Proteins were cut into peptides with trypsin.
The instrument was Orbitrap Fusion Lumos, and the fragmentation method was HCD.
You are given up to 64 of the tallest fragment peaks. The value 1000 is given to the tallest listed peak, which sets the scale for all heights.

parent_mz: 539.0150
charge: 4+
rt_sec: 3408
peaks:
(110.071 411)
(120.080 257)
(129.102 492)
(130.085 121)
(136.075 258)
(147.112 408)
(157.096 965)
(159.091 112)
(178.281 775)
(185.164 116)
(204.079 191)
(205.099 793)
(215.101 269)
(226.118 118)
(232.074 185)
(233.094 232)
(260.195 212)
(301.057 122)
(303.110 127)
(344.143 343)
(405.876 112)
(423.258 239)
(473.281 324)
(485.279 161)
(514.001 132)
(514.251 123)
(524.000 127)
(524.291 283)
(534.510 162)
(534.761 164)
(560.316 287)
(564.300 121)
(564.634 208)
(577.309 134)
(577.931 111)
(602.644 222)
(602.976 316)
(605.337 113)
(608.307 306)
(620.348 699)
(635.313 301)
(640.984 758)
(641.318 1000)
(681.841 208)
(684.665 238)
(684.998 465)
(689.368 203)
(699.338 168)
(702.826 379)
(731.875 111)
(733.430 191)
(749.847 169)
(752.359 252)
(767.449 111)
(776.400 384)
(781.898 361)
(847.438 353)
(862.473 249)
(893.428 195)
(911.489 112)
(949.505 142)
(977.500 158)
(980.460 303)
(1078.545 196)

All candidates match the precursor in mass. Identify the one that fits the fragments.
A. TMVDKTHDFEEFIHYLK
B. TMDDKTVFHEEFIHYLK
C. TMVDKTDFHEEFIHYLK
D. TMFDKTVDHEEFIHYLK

Answer: B
Match counts for b and y ions: 9 for A, 15 for B, 12 for C and 11 for D.

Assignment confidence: very high, 99%
Fragment ions: 147.112: y1; 260.195: y2; 423.258: y3; 560.316: y4; 949.505: y7; 1078.545: y8; 608.307: y9(2+); 405.876: y9(3+); 681.841: y10(2+); 781.898: y12(2+); 564.300: y13(3+); 602.644: y14(3+); 640.984: y15(3+); 684.665: y16(3+); 233.094: b2; 129.102: y1-18; 130.085: y1-17; 205.099: a2; 534.510: prec-18(4+); 110.071: immonium H; 120.080: immonium F; 136.075: immonium Y; 534.761: prec-18(4+)+i; 564.634: y13(3+)+i; 602.976: y14(3+)+i; 641.318: y15(3+)+i; 684.998: y16(3+)+i